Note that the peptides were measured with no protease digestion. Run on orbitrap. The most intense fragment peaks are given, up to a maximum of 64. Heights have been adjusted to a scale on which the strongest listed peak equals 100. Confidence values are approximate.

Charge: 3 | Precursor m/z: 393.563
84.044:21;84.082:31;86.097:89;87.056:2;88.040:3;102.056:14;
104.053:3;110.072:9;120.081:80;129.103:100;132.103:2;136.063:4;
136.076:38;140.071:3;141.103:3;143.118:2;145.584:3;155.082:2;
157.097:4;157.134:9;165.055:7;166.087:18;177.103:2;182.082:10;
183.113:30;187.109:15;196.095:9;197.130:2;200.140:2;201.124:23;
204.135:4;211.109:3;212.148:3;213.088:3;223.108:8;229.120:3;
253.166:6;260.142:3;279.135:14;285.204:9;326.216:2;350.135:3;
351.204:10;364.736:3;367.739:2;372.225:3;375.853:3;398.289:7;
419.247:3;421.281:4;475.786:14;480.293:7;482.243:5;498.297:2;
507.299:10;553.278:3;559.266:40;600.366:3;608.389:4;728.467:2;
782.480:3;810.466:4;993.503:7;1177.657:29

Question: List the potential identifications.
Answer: EVLRKAMKGF 99%

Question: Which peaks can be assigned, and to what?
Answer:
84.044	E-18 immonium
84.082	K-17 immonium
86.097	L/I immonium
102.056	a1
104.053	M immonium
120.081	F immonium
166.087	y1
201.124	a2
211.109	b2-18
223.108	y2
229.120	b2
351.204	y3
398.289	int LRK
419.247	y7^2
475.786	y8^2
480.293	b4-18
482.243	y4
498.297	b4
507.299	b9^2
553.278	y5
608.389	b5-18
810.466	b7-18

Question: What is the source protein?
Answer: Annexin A11 (ANXA11, P50995), residues 207 to 216.